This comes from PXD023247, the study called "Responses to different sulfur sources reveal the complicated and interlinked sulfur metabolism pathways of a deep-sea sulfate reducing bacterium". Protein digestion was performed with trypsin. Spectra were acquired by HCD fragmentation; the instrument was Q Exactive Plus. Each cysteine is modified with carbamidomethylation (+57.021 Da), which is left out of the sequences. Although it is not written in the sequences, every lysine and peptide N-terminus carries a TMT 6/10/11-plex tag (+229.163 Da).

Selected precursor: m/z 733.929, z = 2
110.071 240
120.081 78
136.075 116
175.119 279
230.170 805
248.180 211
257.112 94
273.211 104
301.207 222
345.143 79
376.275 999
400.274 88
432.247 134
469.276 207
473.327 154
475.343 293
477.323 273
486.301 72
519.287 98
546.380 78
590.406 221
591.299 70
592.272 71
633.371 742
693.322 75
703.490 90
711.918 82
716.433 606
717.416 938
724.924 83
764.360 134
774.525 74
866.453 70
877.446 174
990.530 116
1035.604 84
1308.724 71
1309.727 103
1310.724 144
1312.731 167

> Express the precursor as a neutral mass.
Taking the proton mass 1.00728 off the m/z and then multiplying by 2 gives 1465.843 Da.

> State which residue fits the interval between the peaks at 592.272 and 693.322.
The spacing comes out at 101.050. That corresponds to threonine (T), residue mass 101.048.

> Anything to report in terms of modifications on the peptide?
Nope.

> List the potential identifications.
AMCTAIITK (confident)

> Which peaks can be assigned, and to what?
376.275  y1
230.170  whole tag
477.323  y2
301.207  b1
590.406  y3
877.446  b6
432.247  b2
764.360  b5
990.530  b7
273.211  a1
703.490  y4
1035.604  y7
724.924  prec-H2O(2+)
693.322  b4
774.525  y5
592.272  b3

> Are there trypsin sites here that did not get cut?
There are none.